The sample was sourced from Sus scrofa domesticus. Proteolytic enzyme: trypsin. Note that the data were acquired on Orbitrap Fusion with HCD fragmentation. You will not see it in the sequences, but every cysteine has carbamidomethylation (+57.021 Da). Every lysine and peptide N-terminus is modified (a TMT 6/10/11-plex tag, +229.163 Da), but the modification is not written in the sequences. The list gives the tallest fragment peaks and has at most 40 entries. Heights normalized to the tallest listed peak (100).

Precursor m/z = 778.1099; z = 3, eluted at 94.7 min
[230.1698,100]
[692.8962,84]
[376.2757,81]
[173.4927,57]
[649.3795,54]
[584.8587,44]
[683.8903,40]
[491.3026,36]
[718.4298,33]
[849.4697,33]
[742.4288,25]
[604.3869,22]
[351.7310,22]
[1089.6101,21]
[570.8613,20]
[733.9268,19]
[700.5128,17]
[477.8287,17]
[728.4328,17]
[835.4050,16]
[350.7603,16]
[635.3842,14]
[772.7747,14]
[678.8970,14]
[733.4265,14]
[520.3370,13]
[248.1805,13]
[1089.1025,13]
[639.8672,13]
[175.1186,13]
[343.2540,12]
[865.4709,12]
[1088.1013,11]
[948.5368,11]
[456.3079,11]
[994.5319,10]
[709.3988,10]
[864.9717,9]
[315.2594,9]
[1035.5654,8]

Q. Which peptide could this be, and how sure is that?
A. IKPNAGEESVMNLDK
Confidence: 0.99

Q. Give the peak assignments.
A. 230.17 [intact tag], 315.26 [a1], 343.25 [b1], 350.76 [b2^2], 376.28 [y1], 456.31 [b4^2], 491.30 [y2], 520.34 [b6^2], 584.86 [b7^2], 604.39 [y3], 649.38 [b8^2], 683.89 [b9-18^2], 692.90 [b9^2], 700.51 [b2], 718.43 [y4], 733.43 [b10-18^2], 733.93 [b10-18^2+i], 742.43 [b10^2], 849.47 [y5], 864.97 [b12^2], 865.47 [b12^2+i], 948.54 [y6], 1035.57 [y7]

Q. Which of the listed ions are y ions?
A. y1, y2, y3, y4, y5, y6 and y7.

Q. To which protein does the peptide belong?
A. Succinate dehydrogenase [ubiquinone] flavoprotein subunit, mitochondrial (SDHA, Q0QF01), residues 484 to 498 (shared; other genes: 5).